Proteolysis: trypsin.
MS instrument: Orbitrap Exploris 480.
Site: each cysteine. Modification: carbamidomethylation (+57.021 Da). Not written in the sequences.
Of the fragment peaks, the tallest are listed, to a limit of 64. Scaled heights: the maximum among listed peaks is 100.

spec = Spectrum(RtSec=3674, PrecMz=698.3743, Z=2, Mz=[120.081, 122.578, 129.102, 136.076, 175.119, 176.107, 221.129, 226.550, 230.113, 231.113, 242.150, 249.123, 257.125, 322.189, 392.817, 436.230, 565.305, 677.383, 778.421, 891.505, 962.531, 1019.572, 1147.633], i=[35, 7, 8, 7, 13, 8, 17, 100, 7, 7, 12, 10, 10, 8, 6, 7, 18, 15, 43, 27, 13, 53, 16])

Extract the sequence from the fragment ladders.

The neutral mass calculated from the precursor m/z 698.3743 and charge 2+ is 1394.734 Da.

y series, read from the C-terminus, starting from water plus a proton (19.018):
y1 175.119: +156.101 = R
y2 322.189: +147.070 = F
y3 436.230: +114.041 = N
y5 677.383: +241.153 = possibly L/I + Q (order not shown)
y6 778.421: +101.038 = T
y7 891.505: +113.084 = L/I
y8 962.531: +71.026 = A
y9 1019.572: +57.041 = G
y10 1147.633: +128.061 = Q
The last y ion falls 248.11 short of MH+, which corresponds to possibly F + T (order not shown)

Sequence with mass gaps: (248.11 Da)QGALT(241.153 Da)NFR. L stands for leucine or isoleucine, which have the same mass.

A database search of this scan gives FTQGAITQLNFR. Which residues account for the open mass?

Gap 248.11 -> FT (248.116)
Gap 241.153 -> QL (241.143)
Its calculated mass is 1394.731 Da, and the precursor gives 1394.734.

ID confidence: near certain
Interpreted peaks:
120.081: imm. F
175.119: y1
221.129: a2
230.113: TQ internal
231.113: b2-18
242.150: QL internal
249.123: b2
257.125: QGA internal
322.189: y2
436.230: y3
565.305: y10-18(2+)
677.383: y5
778.421: y6
891.505: y7
962.531: y8
1019.572: y9
1147.633: y10